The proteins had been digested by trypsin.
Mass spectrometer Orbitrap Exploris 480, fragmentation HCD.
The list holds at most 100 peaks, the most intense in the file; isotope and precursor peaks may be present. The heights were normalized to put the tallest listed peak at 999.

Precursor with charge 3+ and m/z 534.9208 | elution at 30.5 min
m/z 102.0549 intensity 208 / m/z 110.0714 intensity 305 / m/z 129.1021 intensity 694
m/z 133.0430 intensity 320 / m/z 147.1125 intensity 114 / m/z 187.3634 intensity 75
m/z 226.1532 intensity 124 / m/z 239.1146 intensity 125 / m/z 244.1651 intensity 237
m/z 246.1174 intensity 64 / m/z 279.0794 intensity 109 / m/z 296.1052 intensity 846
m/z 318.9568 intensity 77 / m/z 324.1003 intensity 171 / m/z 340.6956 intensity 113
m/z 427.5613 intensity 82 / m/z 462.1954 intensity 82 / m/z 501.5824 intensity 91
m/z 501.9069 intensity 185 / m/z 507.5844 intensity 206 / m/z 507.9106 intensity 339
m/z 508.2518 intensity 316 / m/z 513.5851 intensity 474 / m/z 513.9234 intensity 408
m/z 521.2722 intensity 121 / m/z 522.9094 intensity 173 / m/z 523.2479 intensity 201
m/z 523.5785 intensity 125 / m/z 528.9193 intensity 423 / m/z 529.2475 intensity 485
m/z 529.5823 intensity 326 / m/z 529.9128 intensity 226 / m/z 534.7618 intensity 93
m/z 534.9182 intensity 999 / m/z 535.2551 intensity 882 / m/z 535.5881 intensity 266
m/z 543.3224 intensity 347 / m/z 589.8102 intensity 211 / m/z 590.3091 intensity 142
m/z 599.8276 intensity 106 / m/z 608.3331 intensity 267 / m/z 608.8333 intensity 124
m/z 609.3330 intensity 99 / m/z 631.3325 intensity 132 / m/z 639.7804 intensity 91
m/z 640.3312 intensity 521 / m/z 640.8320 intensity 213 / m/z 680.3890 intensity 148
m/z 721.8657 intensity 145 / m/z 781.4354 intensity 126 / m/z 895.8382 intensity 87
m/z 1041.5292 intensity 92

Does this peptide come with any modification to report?
Yes - carbamidomethylation on C1 and oxidation on M5.

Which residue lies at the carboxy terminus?
K = lysine.

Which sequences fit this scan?
1. C[+57.0215]YTHM[+15.9949]ITHGNKPK (0.99)

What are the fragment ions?
mz,ion
110.0714,imm(H)
129.1021,y1-H2O
133.0430,a1
147.1125,y1
226.1532,y2-H2O
239.1146,int(TH)
244.1651,y2
296.1052,a2
324.1003,b2
340.6956,y6 2+
462.1954,b7 2+
513.5851,precursor-CH4SO 3+
513.9234,precursor-CH4SO 3+ 13C
521.2722,y9 2+
528.9193,precursor-H2O 3+
529.2475,precursor-NH3 3+
529.5823,precursor-NH3 3+ 13C
529.9128,precursor-NH3 3+ 13C2
534.9182,precursor 3+
535.2551,precursor 3+ 13C
535.5881,precursor 3+ 13C2
543.3224,y5
589.8102,y10 2+
590.3091,y10 2+ 13C
608.3331,y11-CH4SO 2+
608.8333,y11-CH4SO 2+ 13C
609.3330,y11-CH4SO 2+ 13C2
631.3325,y11-H2O 2+
640.3312,y11 2+
640.8320,y11 2+ 13C
680.3890,y6
721.8657,y12 2+
781.4354,y7